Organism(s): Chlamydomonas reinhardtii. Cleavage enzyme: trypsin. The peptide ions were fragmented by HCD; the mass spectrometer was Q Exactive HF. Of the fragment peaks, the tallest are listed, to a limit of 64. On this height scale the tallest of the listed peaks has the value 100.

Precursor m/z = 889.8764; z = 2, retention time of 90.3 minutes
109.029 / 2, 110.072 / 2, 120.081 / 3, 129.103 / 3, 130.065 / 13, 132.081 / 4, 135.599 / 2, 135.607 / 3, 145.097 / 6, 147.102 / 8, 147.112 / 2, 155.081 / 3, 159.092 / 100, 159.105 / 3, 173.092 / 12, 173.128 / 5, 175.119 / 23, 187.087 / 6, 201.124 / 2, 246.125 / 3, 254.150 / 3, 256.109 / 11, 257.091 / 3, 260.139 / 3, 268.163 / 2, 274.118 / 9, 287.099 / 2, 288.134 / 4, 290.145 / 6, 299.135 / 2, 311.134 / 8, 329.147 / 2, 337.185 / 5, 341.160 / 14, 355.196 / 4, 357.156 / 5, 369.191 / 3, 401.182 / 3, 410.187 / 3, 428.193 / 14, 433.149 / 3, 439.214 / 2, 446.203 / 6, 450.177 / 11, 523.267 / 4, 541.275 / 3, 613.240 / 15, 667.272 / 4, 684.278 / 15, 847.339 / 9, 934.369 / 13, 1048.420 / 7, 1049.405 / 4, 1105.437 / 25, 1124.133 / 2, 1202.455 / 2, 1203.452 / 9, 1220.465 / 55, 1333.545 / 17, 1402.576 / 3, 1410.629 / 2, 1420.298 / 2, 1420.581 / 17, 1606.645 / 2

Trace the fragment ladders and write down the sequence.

A neutral mass of 1777.738 Da follows from the precursor at m/z 889.8764 with charge 2+.

y ladder, starting at 19.018 for water plus a proton, read from the C-terminus:
y1 175.119: +156.101 = R
y2 290.145: +115.026 = D
y3 450.177: +160.032 = C(+57.02)
y4 613.240: +163.063 = Y
y5 684.278: +71.038 = A
y6 847.339: +163.061 = Y
y7 934.369: +87.030 = S
y8 1048.420: +114.051 = N
y9 1105.437: +57.017 = G
y10 1220.465: +115.028 = perhaps D
y11 1333.545: +113.080 = L/I
y12 1420.581: +87.036 = S
y13 1606.645: +186.064 = W
MH+ - last y ion: 172.10 = possibly A + T (order not shown)

b series read N-terminus first; origin at a proton (1.007):
b2 173.092: +172.085 = possibly A + T (order not shown)
b4 446.203: +273.111 = possibly C(+57.02) + L/I, or S + W (order not shown)

From these steps alone: [172.085]WSL[115.028]GNSYAYC[Carbamidomethyl]DR. L stands for leucine or isoleucine, which have the same mass.

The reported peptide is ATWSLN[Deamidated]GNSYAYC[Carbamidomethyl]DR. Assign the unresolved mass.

172.085: AT, 172.085 by calculation
115.028: N[Deamidated], 115.027 by calculation
Total: 1777.737 Da calculated, 1777.738 Da from the precursor.

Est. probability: 99%
Fragment assignments: {"145.097": "a2", "155.081": "b2-H2O", "159.092": "Imm-W", "173.092": "b2", "173.128": "internal SL-CO", "175.119": "y1", "201.124": "internal SL", "246.125": "internal WS-CO", "256.109": "internal WS-H2O", "260.139": "internal TW-CO", "274.118": "internal WS", "287.099": "internal N[Deamidated]GN", "288.134": "internal TW", "290.145": "y2", "341.160": "b3-H2O", "428.193": "b4-H2O", "433.149": "y3-NH3", "446.203": "b4", "450.177": "y3", "541.275": "b5-H2O", "613.240": "y4", "667.272": "y11²⁺", "684.278": "y5", "847.339": "y6", "934.369": "y7", "1048.420": "y8", "1105.437": "y9", "1202.455": "y10-H2O", "1220.465": "y10", "1333.545": "y11", "1402.576": "y12-H2O", "1420.581": "y12", "1606.645": "y13"}